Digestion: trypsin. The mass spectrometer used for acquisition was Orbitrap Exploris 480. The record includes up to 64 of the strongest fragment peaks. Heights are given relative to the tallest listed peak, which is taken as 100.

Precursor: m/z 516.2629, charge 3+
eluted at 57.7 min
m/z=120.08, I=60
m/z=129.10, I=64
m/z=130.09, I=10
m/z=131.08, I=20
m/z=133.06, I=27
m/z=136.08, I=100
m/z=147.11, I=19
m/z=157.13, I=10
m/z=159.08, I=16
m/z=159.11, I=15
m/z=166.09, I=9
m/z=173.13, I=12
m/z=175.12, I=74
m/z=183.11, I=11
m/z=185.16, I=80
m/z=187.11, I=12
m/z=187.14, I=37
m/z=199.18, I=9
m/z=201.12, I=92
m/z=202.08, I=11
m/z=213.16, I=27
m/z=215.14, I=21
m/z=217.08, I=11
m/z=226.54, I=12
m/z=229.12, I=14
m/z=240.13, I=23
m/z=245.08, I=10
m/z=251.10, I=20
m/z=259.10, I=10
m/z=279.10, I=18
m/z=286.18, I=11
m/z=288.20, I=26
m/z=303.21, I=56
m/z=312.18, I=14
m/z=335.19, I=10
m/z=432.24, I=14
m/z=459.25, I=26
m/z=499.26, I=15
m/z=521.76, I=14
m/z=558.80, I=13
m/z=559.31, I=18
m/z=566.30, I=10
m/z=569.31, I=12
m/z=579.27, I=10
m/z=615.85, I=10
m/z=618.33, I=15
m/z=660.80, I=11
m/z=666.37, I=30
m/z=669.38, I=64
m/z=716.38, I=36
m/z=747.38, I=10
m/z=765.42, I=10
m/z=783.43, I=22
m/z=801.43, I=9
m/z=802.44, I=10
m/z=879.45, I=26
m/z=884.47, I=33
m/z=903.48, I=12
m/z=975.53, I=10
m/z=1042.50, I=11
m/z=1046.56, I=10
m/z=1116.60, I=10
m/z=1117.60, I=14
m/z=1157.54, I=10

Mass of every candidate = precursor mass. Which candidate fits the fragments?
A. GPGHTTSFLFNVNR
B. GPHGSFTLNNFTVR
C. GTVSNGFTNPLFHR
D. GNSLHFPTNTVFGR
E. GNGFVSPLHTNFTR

Best fit: C

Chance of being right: 0.99
Peak identities: {"120.08": "imm(F)", "131.08": "a2+", "159.08": "b2+", "175.12": "y1+", "240.13": "b3-H2O+", "259.10": "int SNG", "312.18": "y2+", "335.19": "y5++", "459.25": "y3+", "669.38": "y5+", "783.43": "y6+", "884.47": "y7+"}